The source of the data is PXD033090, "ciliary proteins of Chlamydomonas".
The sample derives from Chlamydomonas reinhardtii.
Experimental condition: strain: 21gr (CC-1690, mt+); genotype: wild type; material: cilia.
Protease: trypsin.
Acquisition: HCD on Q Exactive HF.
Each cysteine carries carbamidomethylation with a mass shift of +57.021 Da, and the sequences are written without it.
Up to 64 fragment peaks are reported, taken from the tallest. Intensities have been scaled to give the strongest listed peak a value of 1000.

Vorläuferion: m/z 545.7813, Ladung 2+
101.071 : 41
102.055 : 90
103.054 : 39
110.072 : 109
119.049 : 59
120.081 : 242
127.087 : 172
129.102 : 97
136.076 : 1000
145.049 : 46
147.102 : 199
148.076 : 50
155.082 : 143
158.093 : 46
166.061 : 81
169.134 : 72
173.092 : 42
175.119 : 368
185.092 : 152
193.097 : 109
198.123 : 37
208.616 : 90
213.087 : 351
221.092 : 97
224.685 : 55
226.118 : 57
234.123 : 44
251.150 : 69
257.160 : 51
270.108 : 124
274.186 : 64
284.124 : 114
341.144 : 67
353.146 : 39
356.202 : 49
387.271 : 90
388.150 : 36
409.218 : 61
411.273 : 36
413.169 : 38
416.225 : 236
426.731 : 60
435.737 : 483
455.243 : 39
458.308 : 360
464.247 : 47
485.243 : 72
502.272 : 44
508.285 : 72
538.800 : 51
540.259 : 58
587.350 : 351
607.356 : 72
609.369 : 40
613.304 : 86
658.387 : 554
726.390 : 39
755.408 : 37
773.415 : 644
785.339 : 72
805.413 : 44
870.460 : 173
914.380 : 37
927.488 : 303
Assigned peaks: 175.119 -> y1 | 274.186 -> y2 | 387.271 -> y3 | 458.308 -> y4 | 587.350 -> y5 | 658.387 -> y6 | 773.415 -> y7 | 870.460 -> y8 | 435.737 -> y8^2 | 927.488 -> y9 | 464.247 -> y9^2 | 221.092 -> b2 | 158.093 -> y1-NH3 | 257.160 -> y2-NH3 | 755.408 -> y7-H2O | 426.731 -> y8-H2O^2 | 455.243 -> y9-H2O^2 | 193.097 -> a2 | 127.087 -> internal GP-CO | 155.082 -> internal GP | 185.092 -> internal PD-CO | 213.087 -> internal PD | 270.108 -> internal GPD | 284.124 -> internal PDA | 341.144 -> internal GPDA | 413.169 -> internal PDAE | 102.055 -> immonium E | 136.076 -> immonium Y
Top hit: YGPDAEALVR, very high
Calculated mass: 1089.5455 Da; Explained intensity: 70%; Backbone bonds with an ion: 9 of 9; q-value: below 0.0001; Protein match: Uncharacterized protein (CHLRE_16g654800v5, A0A2K3CT47); Protein's organism: Chlamydomonas reinhardtii; Observed mass: 1089.548 Da; Order not shown by the fragments: none